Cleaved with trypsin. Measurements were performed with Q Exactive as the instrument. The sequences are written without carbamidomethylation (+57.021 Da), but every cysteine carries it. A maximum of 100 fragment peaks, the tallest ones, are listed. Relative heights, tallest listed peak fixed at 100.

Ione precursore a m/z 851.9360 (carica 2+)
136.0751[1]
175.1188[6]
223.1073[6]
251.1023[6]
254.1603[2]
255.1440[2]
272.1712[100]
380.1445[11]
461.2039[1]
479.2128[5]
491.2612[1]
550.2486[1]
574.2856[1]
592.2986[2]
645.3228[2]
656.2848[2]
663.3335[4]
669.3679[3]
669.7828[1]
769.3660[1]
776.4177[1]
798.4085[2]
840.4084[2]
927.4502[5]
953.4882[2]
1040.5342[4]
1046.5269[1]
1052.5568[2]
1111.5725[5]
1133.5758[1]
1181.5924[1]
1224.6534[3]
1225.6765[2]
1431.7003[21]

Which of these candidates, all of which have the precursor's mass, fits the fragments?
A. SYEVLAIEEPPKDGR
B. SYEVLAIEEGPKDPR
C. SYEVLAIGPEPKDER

Candidate B. Number of matched b and y ions: 13 for A, 15 for B and 11 for C.

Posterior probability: 99%
What each peak is: immonium Y 136.0751 | y1 175.1188 | a2 223.1073 | b2 251.1023 | y2-H2O 254.1603 | y2-NH3 255.1440 | y2 272.1712 | b3 380.1445 | b4-H2O 461.2039 | b4 479.2128 | b5-H2O 574.2856 | b5 592.2986 | b6-H2O 645.3228 | b6 663.3335 | y6 669.3679 | b7 776.4177 | y7 798.4085 | y8 927.4502 | y9 1040.5342 | y10 1111.5725 | y11 1224.6534 | b13 1431.7003